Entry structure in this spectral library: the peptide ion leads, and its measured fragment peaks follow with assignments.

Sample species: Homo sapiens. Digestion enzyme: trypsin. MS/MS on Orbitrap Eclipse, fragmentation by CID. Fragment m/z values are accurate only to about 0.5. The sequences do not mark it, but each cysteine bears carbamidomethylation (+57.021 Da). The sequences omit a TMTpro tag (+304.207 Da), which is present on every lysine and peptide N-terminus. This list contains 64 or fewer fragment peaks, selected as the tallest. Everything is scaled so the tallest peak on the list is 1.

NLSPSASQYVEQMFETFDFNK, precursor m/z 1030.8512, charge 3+
451.3, 0.160 y1
532.3, 0.119 b2
565.4, 0.298 y2
566.4, 0.059 y2 M+1
619.4, 0.301 b3
620.4, 0.068 b3 M+1
626.9, 0.189 b9^2
676.6, 0.201 b10^2 or y8^2
695.5, 0.047 y3-NH3
712.4, 0.218 y3
713.4, 0.079 y3 M+1
741.0, 0.104 b11^2
804.8, 0.069 b12^2
805.6, 0.072
809.5, 0.044 y4-H2O
810.4, 0.104 y4-NH3
827.5, 0.488 y4
828.5, 0.151 y4 M+1
861.8, 0.064
870.6, 1.000 y11^2 or b13^2
871.5, 0.183
874.5, 0.151 b6
944.2, 0.282 b14^2
945.1, 0.059
957.5, 0.059 y5-NH3
961.5, 0.048 b7
974.5, 0.274 y5
975.6, 0.098 y5 M+1
1008.7, 0.083 b15^2
1050.2, 0.250 b16-H2O^2
1051.1, 0.074
1058.8, 0.159
1059.6, 0.174
1075.5, 0.217 y6
1076.6, 0.111 y6 M+1
1089.7, 0.104 b8
1123.8, 0.641 b17-H2O^2
1124.6, 0.202
1175.2, 0.048
1181.2, 0.079 b18-H2O^2
1186.7, 0.060 y7-H2O
1187.6, 0.054
1190.2, 0.104 b18^2
1204.6, 0.127 y7
1205.7, 0.070 y7 M+1
1252.6, 0.115 b9
1253.6, 0.064 b9 M+1
1254.8, 0.067 b19-H2O^2
1263.8, 0.232 b19^2
1264.7, 0.066
1320.9, 0.096 b20^2
1333.7, 0.052
1334.7, 0.054
1351.7, 0.301 y8 or b10
1352.7, 0.174
1353.7, 0.049
1480.7, 0.115 b11
1481.7, 0.091 b11 M+1
1482.7, 0.051
1608.8, 0.081 b12
1609.8, 0.057 b12 M+1
1739.8, 0.104 y11 or b13
1740.9, 0.072
1886.9, 0.047 b14
P(correct): 0.99